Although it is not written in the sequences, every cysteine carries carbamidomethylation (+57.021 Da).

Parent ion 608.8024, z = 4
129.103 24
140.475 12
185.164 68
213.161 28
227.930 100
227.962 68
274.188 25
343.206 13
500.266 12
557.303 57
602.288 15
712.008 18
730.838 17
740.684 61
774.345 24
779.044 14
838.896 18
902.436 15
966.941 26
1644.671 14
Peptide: VLSSIEQKSN(deam)EEGSEEKGPEVR
Chance of being right: 0.75
Other contenders: anything else, probability 0.25
Fragment matches: {"a2": 185.164, "y20 3+": 740.684, "y5": 557.303, "b2": 213.161, "b18 2+": 966.941, "y2": 274.188, "y14 2+": 774.345, "y13 2+": 730.838, "y16 2+": 902.436, "y6 2+": 343.206}

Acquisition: Organisms in this study: Mus musculus and Heterocephalus glaber. Experimental condition: extract: in-gel tryptic digest. Peptides were produced with trypsin as the protease. Mass spectrometer Orbitrap Exploris 480, fragmentation HCD.